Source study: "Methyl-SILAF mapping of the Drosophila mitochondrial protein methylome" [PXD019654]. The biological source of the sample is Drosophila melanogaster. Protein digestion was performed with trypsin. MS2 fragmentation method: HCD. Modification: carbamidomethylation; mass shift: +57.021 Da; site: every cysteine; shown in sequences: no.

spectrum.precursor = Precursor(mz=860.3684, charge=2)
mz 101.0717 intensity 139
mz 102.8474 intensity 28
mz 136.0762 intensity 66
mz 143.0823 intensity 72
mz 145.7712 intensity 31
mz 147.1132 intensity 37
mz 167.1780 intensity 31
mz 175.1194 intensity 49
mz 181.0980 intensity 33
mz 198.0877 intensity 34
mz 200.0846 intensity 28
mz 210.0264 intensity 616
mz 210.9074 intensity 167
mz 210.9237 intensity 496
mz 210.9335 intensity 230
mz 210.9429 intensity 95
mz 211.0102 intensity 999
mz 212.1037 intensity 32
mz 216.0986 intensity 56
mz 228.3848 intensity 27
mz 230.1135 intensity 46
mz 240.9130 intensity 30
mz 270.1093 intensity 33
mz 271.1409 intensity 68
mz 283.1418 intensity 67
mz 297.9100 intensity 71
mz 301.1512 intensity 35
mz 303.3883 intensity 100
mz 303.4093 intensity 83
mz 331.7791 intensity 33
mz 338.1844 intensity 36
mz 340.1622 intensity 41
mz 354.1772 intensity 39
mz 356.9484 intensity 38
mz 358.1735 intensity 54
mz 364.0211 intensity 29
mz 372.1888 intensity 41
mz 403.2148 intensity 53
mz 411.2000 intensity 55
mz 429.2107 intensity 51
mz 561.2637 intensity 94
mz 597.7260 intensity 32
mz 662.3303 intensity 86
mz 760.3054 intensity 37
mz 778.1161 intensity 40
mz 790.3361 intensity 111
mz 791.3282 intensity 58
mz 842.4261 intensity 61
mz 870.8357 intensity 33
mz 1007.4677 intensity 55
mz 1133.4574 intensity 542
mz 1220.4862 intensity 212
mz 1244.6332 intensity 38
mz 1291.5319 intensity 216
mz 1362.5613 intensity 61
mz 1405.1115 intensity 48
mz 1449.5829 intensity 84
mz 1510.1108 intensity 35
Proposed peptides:
- AAQSAASPMDNDQEER - secure, 99%
Modifications: none | Elemental formula: C66H106N22O30S | Precursor error: +3.3 ppm | Matched intensity: 32% | Bonds covered: 9 of 15 | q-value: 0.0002 | Protein's organism: Drosophila melanogaster | Measured neutral mass: 1718.722 Da | Stretches of unproven order: P8-D10, N11-D12, Q13-E15
Fragment matches: {"y9": 1133.4574, "y11": 1291.5319, "y10": 1220.4862, "immonium Q": 101.0717, "y6": 790.3361, "y4": 561.2637, "y13": 1449.5829, "b2": 143.0823, "b3": 271.1409, "y12": 1362.5613, "b5-18": 411.2000, "b4": 358.1735, "b5": 429.2107, "y1": 175.1194, "int SAA": 230.1135, "b4-18": 340.1622, "int SAA-18": 212.1037}